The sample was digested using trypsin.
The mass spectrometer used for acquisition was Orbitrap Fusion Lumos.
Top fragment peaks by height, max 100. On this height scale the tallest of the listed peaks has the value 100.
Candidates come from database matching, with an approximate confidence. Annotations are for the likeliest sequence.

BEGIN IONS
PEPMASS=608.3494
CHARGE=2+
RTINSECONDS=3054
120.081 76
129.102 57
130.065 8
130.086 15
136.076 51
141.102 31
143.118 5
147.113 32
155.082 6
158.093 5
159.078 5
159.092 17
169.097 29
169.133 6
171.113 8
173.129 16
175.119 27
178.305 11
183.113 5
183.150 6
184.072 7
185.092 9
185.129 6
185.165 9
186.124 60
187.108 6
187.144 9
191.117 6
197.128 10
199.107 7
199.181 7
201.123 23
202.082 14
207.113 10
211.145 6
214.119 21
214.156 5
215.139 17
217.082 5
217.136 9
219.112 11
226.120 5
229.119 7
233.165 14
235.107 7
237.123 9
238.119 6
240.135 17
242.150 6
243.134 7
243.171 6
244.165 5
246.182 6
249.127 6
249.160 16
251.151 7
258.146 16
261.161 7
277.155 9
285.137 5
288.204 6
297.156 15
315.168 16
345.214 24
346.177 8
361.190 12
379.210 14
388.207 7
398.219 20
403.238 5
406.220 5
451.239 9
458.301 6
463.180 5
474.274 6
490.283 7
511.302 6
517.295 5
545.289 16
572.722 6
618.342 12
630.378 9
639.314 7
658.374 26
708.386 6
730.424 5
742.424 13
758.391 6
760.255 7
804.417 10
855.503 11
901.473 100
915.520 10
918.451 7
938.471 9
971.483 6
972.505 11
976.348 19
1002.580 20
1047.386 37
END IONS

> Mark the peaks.
147.113 is y1 +K | 345.214 is y3 +PT | 458.301 is y4 +I | 742.424 is y6 +FH | 855.503 is y7 +L | 1002.580 is y8 +F | 214.119 is b2 +NV | 361.190 is b3 +F | 474.274 is b4 +L | 758.391 is b6 +FH | 129.102 is y1-H2O | 130.086 is y1-NH3 | 186.124 is a2 | 398.219 is internal-LFH | 511.302 is internal-LFHI | 545.289 is internal-FLFH | 120.081 is imm. F

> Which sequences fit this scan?
NVFLFHIPTK
Probability correct: 99%

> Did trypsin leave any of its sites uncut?
There are none.

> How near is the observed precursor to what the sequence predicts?
We calculate m/z 608.3479, so the error is +2.5 ppm.

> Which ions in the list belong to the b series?
b2, b3, b4 and b6.